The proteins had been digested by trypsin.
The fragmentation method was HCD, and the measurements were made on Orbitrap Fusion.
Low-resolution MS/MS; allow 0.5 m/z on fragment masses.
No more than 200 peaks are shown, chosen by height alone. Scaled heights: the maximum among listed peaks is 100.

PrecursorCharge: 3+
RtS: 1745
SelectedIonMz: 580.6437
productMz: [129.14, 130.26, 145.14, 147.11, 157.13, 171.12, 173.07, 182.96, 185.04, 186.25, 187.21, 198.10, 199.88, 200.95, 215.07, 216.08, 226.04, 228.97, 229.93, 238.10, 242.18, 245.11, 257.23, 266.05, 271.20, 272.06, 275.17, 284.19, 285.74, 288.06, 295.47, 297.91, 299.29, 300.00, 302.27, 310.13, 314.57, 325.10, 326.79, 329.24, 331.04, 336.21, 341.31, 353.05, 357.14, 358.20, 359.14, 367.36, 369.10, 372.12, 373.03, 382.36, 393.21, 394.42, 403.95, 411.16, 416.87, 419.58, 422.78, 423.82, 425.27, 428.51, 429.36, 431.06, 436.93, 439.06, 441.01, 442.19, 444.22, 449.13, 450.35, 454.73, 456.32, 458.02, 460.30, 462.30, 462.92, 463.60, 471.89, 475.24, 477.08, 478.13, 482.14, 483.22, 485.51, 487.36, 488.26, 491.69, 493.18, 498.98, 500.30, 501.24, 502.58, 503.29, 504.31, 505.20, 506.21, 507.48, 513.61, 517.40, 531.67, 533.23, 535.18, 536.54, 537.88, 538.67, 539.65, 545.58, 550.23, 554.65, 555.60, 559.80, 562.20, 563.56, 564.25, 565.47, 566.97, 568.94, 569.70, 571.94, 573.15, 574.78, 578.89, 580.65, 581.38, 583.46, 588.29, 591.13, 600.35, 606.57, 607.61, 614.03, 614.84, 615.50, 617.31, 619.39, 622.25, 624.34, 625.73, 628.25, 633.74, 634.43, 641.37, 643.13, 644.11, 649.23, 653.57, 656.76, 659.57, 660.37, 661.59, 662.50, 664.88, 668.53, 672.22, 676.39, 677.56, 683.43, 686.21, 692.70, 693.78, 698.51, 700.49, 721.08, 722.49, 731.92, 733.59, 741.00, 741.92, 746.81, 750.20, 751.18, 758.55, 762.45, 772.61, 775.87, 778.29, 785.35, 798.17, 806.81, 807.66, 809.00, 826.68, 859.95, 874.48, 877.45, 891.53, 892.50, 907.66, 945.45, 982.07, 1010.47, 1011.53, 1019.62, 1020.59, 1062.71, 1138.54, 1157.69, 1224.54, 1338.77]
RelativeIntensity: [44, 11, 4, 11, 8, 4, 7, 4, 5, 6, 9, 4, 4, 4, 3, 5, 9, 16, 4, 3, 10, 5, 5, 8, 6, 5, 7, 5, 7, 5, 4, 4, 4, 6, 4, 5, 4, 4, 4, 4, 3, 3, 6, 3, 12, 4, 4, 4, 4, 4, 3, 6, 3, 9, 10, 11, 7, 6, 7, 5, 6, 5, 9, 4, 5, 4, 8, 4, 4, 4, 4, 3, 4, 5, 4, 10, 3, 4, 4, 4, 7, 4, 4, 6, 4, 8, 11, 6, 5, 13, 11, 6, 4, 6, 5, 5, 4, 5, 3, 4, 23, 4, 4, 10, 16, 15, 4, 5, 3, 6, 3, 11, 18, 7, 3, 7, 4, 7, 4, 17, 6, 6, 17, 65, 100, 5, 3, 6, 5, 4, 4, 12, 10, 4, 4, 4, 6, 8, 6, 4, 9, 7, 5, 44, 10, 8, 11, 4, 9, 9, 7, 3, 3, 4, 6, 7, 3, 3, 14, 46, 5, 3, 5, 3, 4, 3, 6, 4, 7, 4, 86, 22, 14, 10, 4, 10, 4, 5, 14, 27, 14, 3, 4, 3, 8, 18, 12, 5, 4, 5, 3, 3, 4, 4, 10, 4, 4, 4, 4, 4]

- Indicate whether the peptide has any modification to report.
  No.

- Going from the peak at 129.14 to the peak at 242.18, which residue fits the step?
  The two peaks differ by 113.04; this matches leucine or isoleucine (L/I), residue mass 113.08.

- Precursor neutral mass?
  1738.909 Da, found by subtracting 1.00728 from the m/z and multiplying the difference by 3.

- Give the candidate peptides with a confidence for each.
  GALDVGAHKINEEMKK (firm)

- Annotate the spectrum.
  147.11 → y1
275.17 → y2
891.53 → y7
1019.62 → y8
643.13 → y11(2+)
692.70 → y12(2+)
462.30 → y12(3+)
750.20 → y13(2+)
806.81 → y14(2+)
129.14 → b2
242.18 → b3
357.14 → b4
456.32 → b5
874.48 → y7-NH3
358.20 → b4 isotope
892.50 → y7 isotope

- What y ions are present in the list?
  y1, y2, y7, y8, y11, y12, y13 and y14.

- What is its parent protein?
  NAD-dependent malic enzyme (dme, A0A1S1P810), residues 333 to 348 (other genes whose proteins hold it: 1).

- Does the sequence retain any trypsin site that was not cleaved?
  Uncut after K9 and K15; total 2.